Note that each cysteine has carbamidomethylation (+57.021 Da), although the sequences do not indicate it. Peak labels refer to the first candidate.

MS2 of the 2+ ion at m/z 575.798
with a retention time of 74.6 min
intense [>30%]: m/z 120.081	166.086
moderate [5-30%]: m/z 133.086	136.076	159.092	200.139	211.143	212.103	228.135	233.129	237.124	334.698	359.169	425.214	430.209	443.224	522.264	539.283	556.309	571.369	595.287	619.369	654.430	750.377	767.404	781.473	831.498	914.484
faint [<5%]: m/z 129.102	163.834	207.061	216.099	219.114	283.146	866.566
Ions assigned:
- imm(F), 120.08
- y1, 166.09
- a2, 200.14
- b5, 556.31
- b2, 228.14
- y2, 237.12
- internal PN, 212.10
- b7, 767.40
- y5, 595.29
- internal PNF, 359.17
- b5-NH3, 539.28
- b4-H2O, 425.21
- internal PNFA, 430.21
- b4, 443.22
- b8, 914.48
- internal LP, 211.14
- b7-NH3, 750.38
- y2-H2O, 219.11
- internal SQ, 216.10
ID: NLSQLPNFAF, confident
PTMs: none
Formula: C54H79N13O15
Calculated monoisotopic mass: 1149.5819 Da
Bonds covered: 6 of 9
Organism: Homo sapiens
Observed mass: 1149.581 Da
Order not fixed by the main ion series: N1-L2, S3-Q4, P6-N7

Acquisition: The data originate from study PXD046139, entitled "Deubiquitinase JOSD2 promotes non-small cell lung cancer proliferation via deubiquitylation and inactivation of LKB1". Sampled organism(s): Homo sapiens. Sample details: material: cell lysate affinity pull-down. Proteins were cut into peptides with trypsin. Instrument: Q Exactive Plus; fragmentation: HCD.